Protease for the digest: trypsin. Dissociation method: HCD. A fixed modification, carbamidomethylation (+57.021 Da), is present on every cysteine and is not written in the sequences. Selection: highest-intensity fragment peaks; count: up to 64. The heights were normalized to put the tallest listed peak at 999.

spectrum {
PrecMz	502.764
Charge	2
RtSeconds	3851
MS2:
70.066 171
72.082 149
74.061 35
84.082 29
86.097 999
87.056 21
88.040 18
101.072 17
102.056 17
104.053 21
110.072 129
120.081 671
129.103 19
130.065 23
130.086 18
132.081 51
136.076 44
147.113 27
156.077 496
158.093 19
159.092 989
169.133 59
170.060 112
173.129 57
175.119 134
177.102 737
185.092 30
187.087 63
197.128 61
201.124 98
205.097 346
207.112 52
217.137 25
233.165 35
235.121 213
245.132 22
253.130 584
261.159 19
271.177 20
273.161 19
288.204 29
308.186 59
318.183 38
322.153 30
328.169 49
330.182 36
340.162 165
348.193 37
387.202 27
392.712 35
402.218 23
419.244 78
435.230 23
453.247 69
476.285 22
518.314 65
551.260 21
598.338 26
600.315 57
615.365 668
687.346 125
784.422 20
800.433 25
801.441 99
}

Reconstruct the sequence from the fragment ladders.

A neutral mass of 1003.513 Da follows from the precursor at m/z 502.764 with charge 2+.

Beginning at water plus a proton (19.018), read the y ions from the C-terminus:
y1 156.077: +137.059 = H
y2 253.130: +97.053 = P
y3 340.162: +87.032 = S
y4 453.247: +113.085 = L/I
y5 600.315: +147.068 = F
y6 687.346: +87.031 = S
y7 800.433: +113.087 = L/I
End of the y ladder to MH+: 204.09 = a gap, perhaps F + G

The b ladder begins at 1.007 (a proton) and is read from the N-terminus:
b2 205.097: +204.090 = a gap, perhaps F + G
b3 318.183: +113.086 = L/I

Result: {204.090}LSFLSPH, incomplete where a mass is shown. Each L may be isoleucine.

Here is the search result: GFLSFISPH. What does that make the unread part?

The gap of 204.090 is GF, calculated 204.090.
Peptide mass: 1003.513 Da (calculated).

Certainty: confident
Peak labels:
immonium L/I 86.097
a2 177.102
immonium F 120.081
y2 253.130
y1 156.077
b2 205.097
y2-H2O 235.121
immonium P 70.066
y3 340.162
immonium H 110.072
y6 687.346
internal LS 201.124
y4 453.247
b2-H2O 187.087
internal LS-CO 173.129
y5 600.315
b3 318.183
internal FLS 348.193
internal FLS-H2O 330.182
internal FL-CO 233.165
internal SP 185.092
y3-H2O 322.153
b4-H2O 387.202
y7 800.433
internal FL 261.159